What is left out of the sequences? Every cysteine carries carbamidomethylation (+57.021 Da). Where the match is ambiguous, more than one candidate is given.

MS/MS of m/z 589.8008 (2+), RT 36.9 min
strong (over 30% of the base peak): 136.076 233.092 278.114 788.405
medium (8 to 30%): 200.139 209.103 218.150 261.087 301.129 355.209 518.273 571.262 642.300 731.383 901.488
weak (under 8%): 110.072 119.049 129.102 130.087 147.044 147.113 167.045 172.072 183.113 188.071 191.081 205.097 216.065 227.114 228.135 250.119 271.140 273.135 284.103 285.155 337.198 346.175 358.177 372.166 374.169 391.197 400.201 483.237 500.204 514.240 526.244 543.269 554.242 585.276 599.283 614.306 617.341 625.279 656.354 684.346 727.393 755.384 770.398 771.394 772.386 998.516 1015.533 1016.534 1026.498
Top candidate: YNIGNVYHAK
How sure: 0.50
Competing matches: YNLGNVYHAK [0.50]
Ion assignments, assuming the first: imm. H (110.072) | y1-H2O (129.102) | y1-NH3 (130.087) | imm. Y (136.076) | y1 (147.113) | internal GN (172.072) | y2-H2O (200.139) | internal HA (209.103) | y2 (218.150) | internal NI (228.135) | a2 (250.119) | b2-NH3 (261.087) | internal GNV (271.140) | internal YH-CO (273.135) | b2 (278.114) | internal NIG (285.155) | internal YH (301.129) | y3-H2O (337.198) | y3 (355.209) | internal YHA (372.166) | b3-NH3 (374.169) | b3 (391.197) | internal NVYH (514.240) | y4 (518.273) | y5 (617.341) | y6 (731.383) | y7 (788.405) | y8 (901.488) | y9 (1015.533) | y9 13C (1016.534)

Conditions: The material is from Homo sapiens. Fragmentation by HCD.